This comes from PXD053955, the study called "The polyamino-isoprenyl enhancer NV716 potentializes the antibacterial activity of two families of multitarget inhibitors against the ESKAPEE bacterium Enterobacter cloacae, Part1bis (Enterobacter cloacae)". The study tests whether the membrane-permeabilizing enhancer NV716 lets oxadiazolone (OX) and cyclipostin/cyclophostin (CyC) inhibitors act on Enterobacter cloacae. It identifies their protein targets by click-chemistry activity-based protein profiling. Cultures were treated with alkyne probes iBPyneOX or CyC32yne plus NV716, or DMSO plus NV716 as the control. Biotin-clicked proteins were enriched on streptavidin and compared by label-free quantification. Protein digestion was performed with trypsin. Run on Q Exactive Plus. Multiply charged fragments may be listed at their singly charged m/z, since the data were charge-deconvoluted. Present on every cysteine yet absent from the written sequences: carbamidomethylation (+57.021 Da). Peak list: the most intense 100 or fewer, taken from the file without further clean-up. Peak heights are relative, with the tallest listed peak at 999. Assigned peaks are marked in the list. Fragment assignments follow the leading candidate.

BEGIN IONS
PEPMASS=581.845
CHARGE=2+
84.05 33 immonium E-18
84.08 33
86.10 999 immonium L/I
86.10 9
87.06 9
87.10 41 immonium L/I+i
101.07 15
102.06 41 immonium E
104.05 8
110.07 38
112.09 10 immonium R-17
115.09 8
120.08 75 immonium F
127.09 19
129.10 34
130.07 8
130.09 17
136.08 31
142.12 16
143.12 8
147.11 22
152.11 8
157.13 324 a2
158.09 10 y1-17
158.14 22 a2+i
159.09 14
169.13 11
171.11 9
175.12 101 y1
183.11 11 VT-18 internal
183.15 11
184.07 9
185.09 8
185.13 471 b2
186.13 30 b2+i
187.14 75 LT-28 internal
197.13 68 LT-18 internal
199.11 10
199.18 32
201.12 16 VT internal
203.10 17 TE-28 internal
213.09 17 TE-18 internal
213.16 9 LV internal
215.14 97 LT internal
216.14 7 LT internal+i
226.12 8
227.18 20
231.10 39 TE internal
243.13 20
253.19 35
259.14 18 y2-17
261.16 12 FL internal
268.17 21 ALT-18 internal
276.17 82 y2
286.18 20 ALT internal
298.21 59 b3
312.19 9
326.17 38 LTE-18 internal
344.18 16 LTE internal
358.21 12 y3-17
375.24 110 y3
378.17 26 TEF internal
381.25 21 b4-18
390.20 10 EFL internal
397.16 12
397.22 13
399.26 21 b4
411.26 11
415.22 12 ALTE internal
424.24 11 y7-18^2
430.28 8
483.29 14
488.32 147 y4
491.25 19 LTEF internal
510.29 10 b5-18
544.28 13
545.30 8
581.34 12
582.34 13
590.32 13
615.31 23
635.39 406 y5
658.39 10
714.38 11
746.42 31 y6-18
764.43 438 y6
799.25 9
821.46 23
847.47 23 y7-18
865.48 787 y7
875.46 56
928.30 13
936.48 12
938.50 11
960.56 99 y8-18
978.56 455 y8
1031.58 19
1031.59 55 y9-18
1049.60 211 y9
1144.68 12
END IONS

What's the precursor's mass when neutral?
The expression (m/z − 1.00728) × 2 evaluates to 1161.675 Da.

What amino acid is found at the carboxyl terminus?
Arginine, symbol R.

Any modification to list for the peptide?
No, none.

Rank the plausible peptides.
LALTEFLVTR, 99%

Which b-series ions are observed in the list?
b2, b3 and b4.

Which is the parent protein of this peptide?
Inorganic triphosphatase (N7383_13020, A0AAW6S7X1), residues 311 to 320; it is shared, with other genes numbering 11.

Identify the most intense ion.
The peak at m/z 86.10 comes from immonium L/I, that is, the immonium ion of leucine or isoleucine.

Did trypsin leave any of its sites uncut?
Zero missed sites.